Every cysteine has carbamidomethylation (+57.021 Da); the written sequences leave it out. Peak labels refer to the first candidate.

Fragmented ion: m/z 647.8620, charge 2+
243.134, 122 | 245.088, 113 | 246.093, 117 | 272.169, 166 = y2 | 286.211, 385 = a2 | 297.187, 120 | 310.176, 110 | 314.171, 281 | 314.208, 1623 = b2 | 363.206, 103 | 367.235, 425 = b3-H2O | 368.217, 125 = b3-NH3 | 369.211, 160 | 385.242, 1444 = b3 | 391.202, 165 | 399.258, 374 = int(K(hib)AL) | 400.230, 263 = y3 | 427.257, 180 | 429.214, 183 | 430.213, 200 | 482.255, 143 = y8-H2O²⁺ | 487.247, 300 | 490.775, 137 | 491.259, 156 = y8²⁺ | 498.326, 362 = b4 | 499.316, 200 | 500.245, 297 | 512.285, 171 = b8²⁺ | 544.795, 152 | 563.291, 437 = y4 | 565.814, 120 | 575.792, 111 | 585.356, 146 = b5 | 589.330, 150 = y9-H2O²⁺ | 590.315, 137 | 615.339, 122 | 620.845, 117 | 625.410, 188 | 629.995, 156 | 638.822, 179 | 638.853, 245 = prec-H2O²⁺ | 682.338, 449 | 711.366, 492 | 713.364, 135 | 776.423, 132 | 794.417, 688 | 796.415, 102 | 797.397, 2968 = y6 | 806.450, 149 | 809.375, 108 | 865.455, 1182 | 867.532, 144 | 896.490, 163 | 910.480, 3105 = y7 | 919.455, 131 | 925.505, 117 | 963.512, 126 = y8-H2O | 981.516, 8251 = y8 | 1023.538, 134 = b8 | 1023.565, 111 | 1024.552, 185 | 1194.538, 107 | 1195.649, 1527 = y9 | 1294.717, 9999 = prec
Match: VK(hib)ALSFYQPR [high, 90%]
PTMs: hydroxyisobutyrylation on K2 | Intensity explained: 79% | Bond coverage: 8 of 9 | Taxon: Mus musculus

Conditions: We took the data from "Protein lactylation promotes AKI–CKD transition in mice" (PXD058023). Sampled organism(s): Mus musculus. The sample: material: kidney. Proteins were subjected to digestion with trypsin. Measurements were performed with timsTOF Pro as the instrument. Note that fragments of known charge are reported as if singly charged.